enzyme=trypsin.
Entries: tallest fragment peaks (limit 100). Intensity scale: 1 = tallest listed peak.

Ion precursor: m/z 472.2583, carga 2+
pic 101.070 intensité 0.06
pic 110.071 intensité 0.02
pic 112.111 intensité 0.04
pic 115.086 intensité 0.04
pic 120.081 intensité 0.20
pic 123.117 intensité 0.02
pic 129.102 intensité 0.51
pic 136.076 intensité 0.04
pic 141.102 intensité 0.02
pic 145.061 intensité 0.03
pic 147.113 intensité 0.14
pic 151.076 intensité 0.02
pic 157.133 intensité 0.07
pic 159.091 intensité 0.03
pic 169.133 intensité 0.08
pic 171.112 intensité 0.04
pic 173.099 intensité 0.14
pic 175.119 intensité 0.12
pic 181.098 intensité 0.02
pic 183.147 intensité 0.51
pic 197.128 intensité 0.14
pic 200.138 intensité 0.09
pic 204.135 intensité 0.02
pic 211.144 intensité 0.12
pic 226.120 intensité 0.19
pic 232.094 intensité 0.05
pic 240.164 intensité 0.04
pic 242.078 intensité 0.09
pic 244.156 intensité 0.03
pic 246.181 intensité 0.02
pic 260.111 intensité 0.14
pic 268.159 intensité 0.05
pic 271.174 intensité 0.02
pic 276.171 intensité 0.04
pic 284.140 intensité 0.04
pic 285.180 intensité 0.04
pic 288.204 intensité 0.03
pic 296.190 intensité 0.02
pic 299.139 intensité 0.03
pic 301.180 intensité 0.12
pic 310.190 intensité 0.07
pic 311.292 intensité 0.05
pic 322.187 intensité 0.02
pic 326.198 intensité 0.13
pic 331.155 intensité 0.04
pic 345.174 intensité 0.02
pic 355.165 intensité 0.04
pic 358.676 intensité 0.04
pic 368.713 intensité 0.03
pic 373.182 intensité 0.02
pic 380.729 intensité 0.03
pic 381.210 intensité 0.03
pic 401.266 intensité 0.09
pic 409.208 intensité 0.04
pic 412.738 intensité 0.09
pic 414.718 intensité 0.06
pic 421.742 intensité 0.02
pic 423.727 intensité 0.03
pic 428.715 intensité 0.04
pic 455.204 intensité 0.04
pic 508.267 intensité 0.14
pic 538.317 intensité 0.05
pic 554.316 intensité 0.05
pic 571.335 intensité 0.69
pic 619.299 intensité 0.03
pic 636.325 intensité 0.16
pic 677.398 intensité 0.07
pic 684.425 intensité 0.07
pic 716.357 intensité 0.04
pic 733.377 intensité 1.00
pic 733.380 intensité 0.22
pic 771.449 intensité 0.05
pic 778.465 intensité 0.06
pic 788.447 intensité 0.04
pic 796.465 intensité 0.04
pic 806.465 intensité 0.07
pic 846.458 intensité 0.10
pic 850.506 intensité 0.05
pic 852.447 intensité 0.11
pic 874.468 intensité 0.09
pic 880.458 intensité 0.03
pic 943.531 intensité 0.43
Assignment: PLPQWFR
Probability correct: 99%
Mods: none | Precursor error: -5.8 ppm | Explained intensity: 32% | Cleavages seen: 6 of 6 | Precursor neutral mass: 942.502 Da
What each peak is:
733.377: y5
183.147: a2
120.081: immonium F
636.325: y4
508.267: y3
175.119: y1
211.144: b2
846.458: y6
101.070: immonium Q
716.357: y5-NH3
358.676: y5-NH3²⁺
619.299: y4-NH3
159.091: immonium W
322.187: y2